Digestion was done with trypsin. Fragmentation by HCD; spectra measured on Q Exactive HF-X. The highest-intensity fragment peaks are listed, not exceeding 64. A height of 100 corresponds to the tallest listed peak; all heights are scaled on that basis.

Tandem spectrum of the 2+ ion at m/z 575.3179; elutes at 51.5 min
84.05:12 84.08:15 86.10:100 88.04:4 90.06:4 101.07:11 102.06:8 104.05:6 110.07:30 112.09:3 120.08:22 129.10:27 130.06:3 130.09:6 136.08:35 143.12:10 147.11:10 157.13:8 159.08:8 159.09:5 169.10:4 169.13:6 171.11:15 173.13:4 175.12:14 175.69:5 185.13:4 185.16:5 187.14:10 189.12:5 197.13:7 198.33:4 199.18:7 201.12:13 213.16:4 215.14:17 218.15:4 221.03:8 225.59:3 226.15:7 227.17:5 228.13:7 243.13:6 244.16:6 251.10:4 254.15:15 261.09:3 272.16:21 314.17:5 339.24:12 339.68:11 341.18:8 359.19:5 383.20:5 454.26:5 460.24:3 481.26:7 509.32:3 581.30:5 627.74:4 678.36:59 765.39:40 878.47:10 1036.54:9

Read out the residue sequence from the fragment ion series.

Precursor (2+) at m/z 575.3179: neutral mass 1148.621 Da.

y ions in order from the C-terminus, measured from water plus a proton (19.018):
y1 175.12: +156.10 = R
y? 581.30: +406.18 = a gap (residues unknown)
y? 678.36: +97.06 = P
y? 765.39: +87.03 = S
y? 878.47: +113.08 = L/I
y? 1036.54: +158.07 = a gap (could be A + S, or G + T, in either order)
What is left from the last y ion to MH+: 113.09 = L/I

b ladder from the N-terminus, baseline proton = 1.007:
b2 171.11: +170.10 = a gap (could be A + V, or G + L/I, in either order)
b3 272.16: +101.05 = T

The complement of y 1036.54 lies 57.01 from b 171.11: G

Combined: LGTLSP[gap 406.18]R. These steps give only the mass of each gap. Each L may be isoleucine.

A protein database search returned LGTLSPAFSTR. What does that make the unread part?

AFST accounts for the 406.18 gap (calc. 406.185).
The whole peptide comes to 1148.619 Da, against 1148.621 measured.

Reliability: 0.99
Fragment annotation: 86.10 immonium L/I; 112.09 immonium R-NH3; 120.08 immonium F; 143.12 a2; 159.08 internal GT; 169.10 internal PA; 171.11 b2; 173.13 internal LS-CO; 175.12 y1; 187.14 internal TL-CO; 197.13 internal TL-H2O; 201.12 internal LS; 215.14 internal TL; 244.16 a3; 254.15 b3-H2O; 272.16 b3; 339.68 y6²⁺; 383.20 y7²⁺; 454.26 b5-H2O; 481.26 y9-H2O²⁺; 581.30 y5; 678.36 y6; 765.39 y7; 878.47 y8; 1036.54 y10